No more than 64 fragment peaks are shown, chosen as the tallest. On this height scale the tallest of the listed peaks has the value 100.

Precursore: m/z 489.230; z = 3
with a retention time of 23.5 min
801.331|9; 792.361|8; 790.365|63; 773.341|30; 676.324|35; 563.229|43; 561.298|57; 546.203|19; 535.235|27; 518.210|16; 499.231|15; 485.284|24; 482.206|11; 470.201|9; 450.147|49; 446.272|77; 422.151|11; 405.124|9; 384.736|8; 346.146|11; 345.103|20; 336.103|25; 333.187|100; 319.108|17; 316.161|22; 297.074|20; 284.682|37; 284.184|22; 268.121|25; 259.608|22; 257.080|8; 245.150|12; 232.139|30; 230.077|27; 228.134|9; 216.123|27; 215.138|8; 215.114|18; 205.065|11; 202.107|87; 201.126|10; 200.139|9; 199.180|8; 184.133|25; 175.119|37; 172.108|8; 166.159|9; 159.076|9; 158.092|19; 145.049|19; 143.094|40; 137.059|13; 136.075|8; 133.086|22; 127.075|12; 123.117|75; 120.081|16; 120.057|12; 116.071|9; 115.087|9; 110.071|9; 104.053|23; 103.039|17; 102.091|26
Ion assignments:
mz,ion
175.119,y1 +R
232.139,y2 +G
333.187,y3 +T
446.272,y4 +I
561.298,y5 +D
205.065,b2 +M[Oxidation]G
336.103,b3 +M
450.147,b4 +N
563.229,b5 +I
676.324,b6 +I
790.365,b7 +N
158.092,y1-NH3
215.114,y2-NH3
316.161,y3-NH3
499.231,b5-CH4SO
546.203,b5-NH3
773.341,b7-NH3
422.151,a4
535.235,a5
159.076,int. TG
200.139,int. NI-CO
215.138,int. IT
228.134,int. NI
230.077,int. ND
345.103,int. NDD
104.053,imm M
Candidate: M[Oxidation]GMNIINDDITGR
Estimated probability: 90%
Not ruled out: MGM[Oxidation]NIINDDITGR, probability 5%
PTMs: oxidation on M1 | Explained intensity: 52%

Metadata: The digest was prepared with trypsin. Precursors were fragmented using HCD.